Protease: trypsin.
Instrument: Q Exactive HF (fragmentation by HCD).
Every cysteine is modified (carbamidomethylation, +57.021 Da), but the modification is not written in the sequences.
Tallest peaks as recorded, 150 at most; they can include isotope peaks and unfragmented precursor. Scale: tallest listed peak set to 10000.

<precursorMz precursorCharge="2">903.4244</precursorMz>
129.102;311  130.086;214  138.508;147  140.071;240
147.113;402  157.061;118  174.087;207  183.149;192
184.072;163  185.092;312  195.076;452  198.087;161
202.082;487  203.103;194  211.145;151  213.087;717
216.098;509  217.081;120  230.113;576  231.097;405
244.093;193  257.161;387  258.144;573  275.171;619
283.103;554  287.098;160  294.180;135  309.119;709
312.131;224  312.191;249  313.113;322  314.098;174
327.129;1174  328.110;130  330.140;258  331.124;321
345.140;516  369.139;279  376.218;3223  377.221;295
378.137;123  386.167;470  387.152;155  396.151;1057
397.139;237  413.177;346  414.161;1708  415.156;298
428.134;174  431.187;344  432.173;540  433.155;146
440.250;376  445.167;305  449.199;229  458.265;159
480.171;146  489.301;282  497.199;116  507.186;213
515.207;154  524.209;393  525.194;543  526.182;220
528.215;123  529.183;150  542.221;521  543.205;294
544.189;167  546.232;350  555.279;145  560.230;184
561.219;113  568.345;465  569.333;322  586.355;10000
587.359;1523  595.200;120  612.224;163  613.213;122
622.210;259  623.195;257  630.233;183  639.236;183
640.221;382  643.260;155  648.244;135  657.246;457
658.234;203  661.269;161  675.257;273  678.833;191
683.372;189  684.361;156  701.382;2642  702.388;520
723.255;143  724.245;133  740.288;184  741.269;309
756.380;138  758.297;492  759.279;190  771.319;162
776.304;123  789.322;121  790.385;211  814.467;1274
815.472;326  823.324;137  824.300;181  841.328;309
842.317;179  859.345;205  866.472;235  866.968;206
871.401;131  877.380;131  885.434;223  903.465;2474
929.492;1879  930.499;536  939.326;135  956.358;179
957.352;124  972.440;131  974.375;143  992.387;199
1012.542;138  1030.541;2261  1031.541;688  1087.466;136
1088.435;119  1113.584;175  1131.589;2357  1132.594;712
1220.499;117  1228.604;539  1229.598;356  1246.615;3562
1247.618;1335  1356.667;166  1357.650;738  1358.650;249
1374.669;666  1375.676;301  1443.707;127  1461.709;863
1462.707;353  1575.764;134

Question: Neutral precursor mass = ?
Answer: Neutral mass = 2 × (m/z − 1.00728) = 1804.834 Da.

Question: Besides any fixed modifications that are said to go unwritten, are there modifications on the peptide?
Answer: None.

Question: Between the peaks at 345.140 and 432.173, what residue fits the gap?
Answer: Difference 87.033, in line with serine (S) (residue mass 87.032).

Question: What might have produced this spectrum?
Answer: ETNSQDTTDIDPITQK
Assignment confidence: 99%

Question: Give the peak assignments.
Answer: 129.102 -> y1-H2O, 130.086 -> y1-NH3, 147.113 -> y1, 174.087 -> internal NS-CO, 183.149 -> internal PI-CO, 184.072 -> internal NS-H2O, 198.087 -> internal TN-H2O, 202.082 -> internal NS, 203.103 -> a2, 211.145 -> internal PI, 213.087 -> b2-H2O, 216.098 -> internal TN, 217.081 -> internal DT, 230.113 -> internal TQ, 231.097 -> b2, 244.093 -> internal QD, 257.161 -> y2-H2O, 258.144 -> y2-NH3, 275.171 -> y2, 294.180 -> internal PIT-H2O, 312.131 -> internal NSQ-H2O, 312.191 -> internal PIT, 313.113 -> internal SQD-H2O, 327.129 -> b3-H2O, 328.110 -> b3-NH3, 330.140 -> internal NSQ, 331.124 -> internal SQD, 345.140 -> b3, 376.218 -> y3, 377.221 -> y3 isotope, 414.161 -> b4-H2O, 431.187 -> internal TNSQ, 432.173 -> b4, 433.155 -> internal DTTD, 440.250 -> internal PITQ, 445.167 -> internal NSQD, 489.301 -> y4, 542.221 -> b5-H2O, 543.205 -> b5-NH3, 560.230 -> b5, 568.345 -> y5-H2O, 569.333 -> y5-NH3, 586.355 -> y5, 587.359 -> y5 isotope, 657.246 -> b6-H2O, 658.234 -> b6-NH3, 675.257 -> b6, 678.833 -> y12-H2O++, 683.372 -> y6-H2O, 684.361 -> y6-NH3, 701.382 -> y6, 702.388 -> y6 isotope, 758.297 -> b7-H2O, 759.279 -> b7-NH3, 776.304 -> b7, 814.467 -> y7, 815.472 -> y7 isotope, 859.345 -> b8-H2O, 929.492 -> y8, 930.499 -> y8 isotope, 974.375 -> b9-H2O, 992.387 -> b9, 1030.541 -> y9, 1031.541 -> y9 isotope, 1088.435 -> b10-NH3, 1113.584 -> y10-H2O, 1131.589 -> y10, 1132.594 -> y10 isotope, 1220.499 -> b11, 1228.604 -> y11-H2O, 1229.598 -> y11-H2O isotope, 1246.615 -> y11, 1247.618 -> y11 isotope, 1356.667 -> y12-H2O, 1357.650 -> y12-NH3, 1358.650 -> y12-NH3 isotope, 1374.669 -> y12, 1375.676 -> y12 isotope, 1443.707 -> y13-H2O, 1461.709 -> y13, 1462.707 -> y13 isotope

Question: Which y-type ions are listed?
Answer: y1, y2, y3, y4, y5, y6, y7, y8, y9, y10, y11, y12 and y13.

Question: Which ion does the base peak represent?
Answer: m/z 586.355: y5, the last 5 residues (PITQK), charge 1+.